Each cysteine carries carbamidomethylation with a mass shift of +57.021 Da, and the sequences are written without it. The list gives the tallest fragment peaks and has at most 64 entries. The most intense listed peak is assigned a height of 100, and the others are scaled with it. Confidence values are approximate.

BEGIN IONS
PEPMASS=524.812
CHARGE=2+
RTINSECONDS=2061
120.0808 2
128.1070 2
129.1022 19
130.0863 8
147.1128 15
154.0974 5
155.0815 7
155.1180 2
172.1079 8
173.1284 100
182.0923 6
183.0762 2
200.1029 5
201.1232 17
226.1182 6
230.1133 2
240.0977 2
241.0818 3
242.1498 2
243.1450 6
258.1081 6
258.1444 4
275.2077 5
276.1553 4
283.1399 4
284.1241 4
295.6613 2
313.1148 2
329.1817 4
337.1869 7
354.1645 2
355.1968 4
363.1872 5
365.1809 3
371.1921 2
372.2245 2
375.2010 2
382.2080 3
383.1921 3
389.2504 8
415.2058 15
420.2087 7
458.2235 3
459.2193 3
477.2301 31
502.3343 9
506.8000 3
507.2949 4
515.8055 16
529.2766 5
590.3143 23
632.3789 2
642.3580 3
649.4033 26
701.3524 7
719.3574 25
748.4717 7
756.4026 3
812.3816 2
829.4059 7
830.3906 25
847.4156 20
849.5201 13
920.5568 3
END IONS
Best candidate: QATVFLNKK - high, 99%
Modifications: none | Molecular formula: C48H81N13O13 | Theoretical neutral mass: 1047.6077 Da | Intensity explained: 33% | Bonds covered: 8 of 8 | Protein's organism: Trichoplusia ni | Order taken from the database: none
Peaks accounted for: 649.4033 y5, 129.1022 y1-H2O, 515.8055 p-H2O++, 147.1128 y1, 849.5201 y7, 502.3343 y4, 172.1079 a2, 389.2504 y3, 130.0863 y1-NH3, 748.4717 y6, 182.0923 b2-H2O, 200.1029 b2, 529.2766 b5-H2O, 275.2077 y2, 284.1241 b3-NH3, 283.1399 b3-H2O, 383.1921 b4-NH3, 920.5568 y8, 756.4026 b7-H2O, 382.2080 b4-H2O, 642.3580 b6-H2O, 183.0762 b2-NH3, 120.0808 immonium F, 375.2010 internal FLN, 372.2245 y3-NH3, 632.3789 y5-NH3

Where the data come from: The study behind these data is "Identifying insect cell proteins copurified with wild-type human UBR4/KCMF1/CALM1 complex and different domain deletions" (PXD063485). Sample organism: Trichoplusia ni. Sample conditions: strain: High Five cells; material: purified recombinant human UBR4/KCMF1/CALM1 complex with copurified insect proteins; extract: HisTrap affinity and size-exclusion purification. The protease here was trypsin. Fragment spectra were generated by HCD and measured on Orbitrap Exploris 480.